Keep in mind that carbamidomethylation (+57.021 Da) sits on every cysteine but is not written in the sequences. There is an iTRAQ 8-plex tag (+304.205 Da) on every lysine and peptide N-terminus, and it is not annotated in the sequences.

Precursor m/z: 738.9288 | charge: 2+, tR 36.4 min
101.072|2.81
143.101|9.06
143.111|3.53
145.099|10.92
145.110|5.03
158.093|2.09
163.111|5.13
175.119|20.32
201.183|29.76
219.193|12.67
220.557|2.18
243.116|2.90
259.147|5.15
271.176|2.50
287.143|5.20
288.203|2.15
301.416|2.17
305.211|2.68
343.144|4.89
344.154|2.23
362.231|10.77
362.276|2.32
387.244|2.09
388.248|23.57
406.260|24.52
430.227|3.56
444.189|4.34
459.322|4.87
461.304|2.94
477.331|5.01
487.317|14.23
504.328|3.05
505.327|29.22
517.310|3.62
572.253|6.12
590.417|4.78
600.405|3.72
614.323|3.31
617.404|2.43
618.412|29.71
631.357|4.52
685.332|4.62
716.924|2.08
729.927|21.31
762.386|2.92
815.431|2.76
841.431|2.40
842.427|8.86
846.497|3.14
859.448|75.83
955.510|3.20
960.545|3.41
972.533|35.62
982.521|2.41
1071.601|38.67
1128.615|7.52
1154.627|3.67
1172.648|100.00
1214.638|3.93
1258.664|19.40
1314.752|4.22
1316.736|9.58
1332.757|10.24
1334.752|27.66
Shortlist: {"TVLPMNTQIR": "99%"}
Modified residues: only the fixed ones
Molecular formula: C57[13C]7H113N18[15N]O18S
Theoretical neutral mass: 1475.8437 Da
Precursor mass error: -0.4 ppm
Matched intensity: 53%
Bond coverage: 8 of 9
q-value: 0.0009
From protein: Cytochrome c oxidase subunit 2 (COX2, A6YIJ5)
Protein positions: 142-151
Observed mass: 1475.843 Da
Residues whose order the peaks leave open: T7-Q8
Assigned peaks: 175.12 = y1, 288.20 = y2, 517.31 = y4, 631.36 = y5, 762.39 = y6, 859.45 = y7, 430.23 = y7++, 972.53 = y8, 1071.60 = y9, 406.26 = b1, 505.33 = b2, 618.41 = b3, 846.50 = b5, 960.55 = b6, 158.09 = y1-NH3, 271.18 = y2-NH3, 614.32 = y5-NH3, 841.43 = y7-H2O, 842.43 = y7-NH3, 955.51 = y8-NH3, 487.32 = b2-H2O, 600.41 = b3-H2O, 477.33 = a2, 590.42 = a3, 729.93 = precursor-H2O++, 343.14 = int(PMN), 344.15 = int(NTQ), 444.19 = int(PMNT), 572.25 = int(PMNTQ), 685.33 = int(PMNTQI), 101.07 = Imm-Q, 305.21 = intact tag

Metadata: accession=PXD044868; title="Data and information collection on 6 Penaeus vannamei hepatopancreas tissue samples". Organism of origin: Penaeus vannamei. Sample details: material: hepatopancreas; treatment: white spot syndrome virus infection; time: 12 h post infection. Protein digestion was performed with trypsin. Instrument of acquisition: Q Exactive HF.